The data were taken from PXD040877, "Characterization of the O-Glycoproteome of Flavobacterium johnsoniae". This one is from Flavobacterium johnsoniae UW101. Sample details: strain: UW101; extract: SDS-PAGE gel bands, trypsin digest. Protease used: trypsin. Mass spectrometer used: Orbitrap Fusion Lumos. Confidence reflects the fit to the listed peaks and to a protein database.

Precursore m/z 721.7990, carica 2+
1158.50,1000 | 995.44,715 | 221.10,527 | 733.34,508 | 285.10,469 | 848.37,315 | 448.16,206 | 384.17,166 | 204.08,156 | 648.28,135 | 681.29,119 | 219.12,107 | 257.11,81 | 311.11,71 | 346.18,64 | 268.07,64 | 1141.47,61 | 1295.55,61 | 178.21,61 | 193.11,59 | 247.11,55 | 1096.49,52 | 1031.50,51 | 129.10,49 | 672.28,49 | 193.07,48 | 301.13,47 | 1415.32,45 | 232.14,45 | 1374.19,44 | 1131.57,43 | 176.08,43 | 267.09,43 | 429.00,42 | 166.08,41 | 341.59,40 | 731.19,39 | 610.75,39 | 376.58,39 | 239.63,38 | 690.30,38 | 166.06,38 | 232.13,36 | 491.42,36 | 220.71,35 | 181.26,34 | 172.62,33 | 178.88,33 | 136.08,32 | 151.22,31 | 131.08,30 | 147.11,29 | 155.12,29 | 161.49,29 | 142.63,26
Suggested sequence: M[Oxidation]HYFDGGNC[Carbamidomethyl]IGR
Assignment confidence: 0.99
Modified residues: oxidation on M1 and carbamidomethylation on C9
Formula: C60H87N19O19S2
Calculated monoisotopic mass: 1441.5867 Da
Explained intensity: 70%
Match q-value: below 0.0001
Residues the ladder does not order: G6-I10, G11-R12
Annotated peaks: 232.14 y2 +GR | 733.34 y7 | 848.37 y8 +D | 995.44 y9 +F | 1158.50 y10 +Y | 1295.55 y11 +H | 648.28 y11++ | 285.10 b2 +M[Oxidation]H | 448.16 b3 +Y | 1141.47 y10-NH3 | 221.10 b2-CH4SO | 267.09 b2-H2O | 384.17 b3-CH4SO | 257.11 a2 | 301.13 int HY | 136.08 immonium Y